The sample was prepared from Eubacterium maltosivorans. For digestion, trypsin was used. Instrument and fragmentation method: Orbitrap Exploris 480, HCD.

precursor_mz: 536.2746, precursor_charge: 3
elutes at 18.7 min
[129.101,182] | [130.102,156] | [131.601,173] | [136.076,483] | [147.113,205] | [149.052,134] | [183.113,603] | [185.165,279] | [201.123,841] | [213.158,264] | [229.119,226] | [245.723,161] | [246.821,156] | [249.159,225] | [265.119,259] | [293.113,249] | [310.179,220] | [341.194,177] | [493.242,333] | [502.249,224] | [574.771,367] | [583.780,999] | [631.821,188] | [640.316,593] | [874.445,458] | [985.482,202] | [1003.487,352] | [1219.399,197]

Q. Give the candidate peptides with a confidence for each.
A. EVVLYEEEFKGHK
Confidence in the match: 0.99

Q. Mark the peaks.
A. {"147.11": "y(1)", "341.19": "y(3)", "874.45": "y(7)", "1003.49": "y(8)", "502.25": "y(8)++", "583.78": "y(9)++", "640.32": "y(10)++", "229.12": "b(2)", "129.10": "y(1)-H2O", "985.48": "y(8)-H2O", "493.24": "y(8)-H2O++", "574.77": "y(9)-H2O++", "310.18": "b(3)-H2O", "201.12": "a(2)", "265.12": "YE-CO internal", "293.11": "YE internal", "136.08": "immonium Y"}

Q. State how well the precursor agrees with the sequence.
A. We calculate m/z 536.2752, so the error is -1.2 ppm.

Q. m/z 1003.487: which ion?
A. The m/z 1003.487 peak is y(8), meaning the last 8 residues (EEEFKGHK), charge 1+.

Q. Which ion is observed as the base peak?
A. m/z 583.780 is assigned as y(9)++, that is, the last 9 residues (YEEEFKGHK), charge 2+.